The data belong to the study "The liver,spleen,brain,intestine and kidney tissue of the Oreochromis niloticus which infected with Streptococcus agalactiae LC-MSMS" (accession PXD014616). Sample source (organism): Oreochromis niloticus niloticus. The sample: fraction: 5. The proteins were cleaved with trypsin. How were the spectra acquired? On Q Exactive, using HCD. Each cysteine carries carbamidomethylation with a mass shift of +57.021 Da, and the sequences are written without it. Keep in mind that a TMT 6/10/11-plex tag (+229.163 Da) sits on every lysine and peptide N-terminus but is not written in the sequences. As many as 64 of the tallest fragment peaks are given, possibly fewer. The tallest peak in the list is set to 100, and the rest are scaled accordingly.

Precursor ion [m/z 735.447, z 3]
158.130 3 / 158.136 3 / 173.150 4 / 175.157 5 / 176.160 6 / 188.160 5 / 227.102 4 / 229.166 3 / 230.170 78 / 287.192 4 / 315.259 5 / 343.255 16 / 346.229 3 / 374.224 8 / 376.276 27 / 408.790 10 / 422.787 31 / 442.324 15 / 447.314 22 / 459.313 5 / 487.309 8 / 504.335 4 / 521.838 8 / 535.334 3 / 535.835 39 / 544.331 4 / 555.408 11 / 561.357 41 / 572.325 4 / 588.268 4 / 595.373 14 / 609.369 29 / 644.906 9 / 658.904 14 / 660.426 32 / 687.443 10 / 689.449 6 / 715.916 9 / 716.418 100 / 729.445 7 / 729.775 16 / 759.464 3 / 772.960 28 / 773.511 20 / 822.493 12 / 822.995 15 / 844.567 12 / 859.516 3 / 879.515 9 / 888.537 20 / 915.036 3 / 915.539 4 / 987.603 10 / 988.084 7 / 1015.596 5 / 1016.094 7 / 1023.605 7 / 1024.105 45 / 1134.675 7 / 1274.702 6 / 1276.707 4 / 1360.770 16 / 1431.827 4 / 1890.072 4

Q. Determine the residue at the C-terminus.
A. Lysine, i.e. K.

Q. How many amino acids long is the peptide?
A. 14 residues long.

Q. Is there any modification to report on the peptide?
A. No, nothing to report.

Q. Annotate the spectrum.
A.
* 376.276 = y1
* 447.314 = y2
* 561.357 = y3
* 660.426 = y4
* 773.511 = y5
* 888.537 = y6
* 987.603 = y7
* 1134.675 = y8
* 1360.770 = y10
* 859.516 = y11^2+
* 287.192 = b1
* 374.224 = b2
* 487.309 = b3
* 844.567 = b4
* 422.787 = b4^2+
* 535.835 = b6^2+
* 609.369 = b7^2+
* 658.904 = b8^2+
* 1431.827 = b9
* 716.418 = b9^2+
* 772.960 = b10^2+
* 822.493 = b11^2+
* 879.515 = b12^2+
* 915.036 = b13^2+
* 544.331 = y3-NH3
* 346.229 = a2
* 459.313 = a3
* 729.445 = prec-H2O^3+
* 729.775 = prec-NH3^3+
* 227.102 = int PE
* 588.268 = int PEFVD
* 230.170 = cleaved tag
* 822.995 = b11^2+ isotope
* 915.539 = b13^2+ isotope

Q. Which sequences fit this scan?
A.
* GSLKPEFVDIVNAK, probability 0.99

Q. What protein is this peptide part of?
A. Triosephosphate isomerase (TPI1, A0A669CAW6), residues 233 to 246.

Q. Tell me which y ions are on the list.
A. y1, y2, y3, y4, y5, y6, y7, y8, y10 and y11.

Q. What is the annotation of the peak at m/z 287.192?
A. Identity of m/z 287.192: b1 - the first residue (G), charge 1+.

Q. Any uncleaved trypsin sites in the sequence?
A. None present.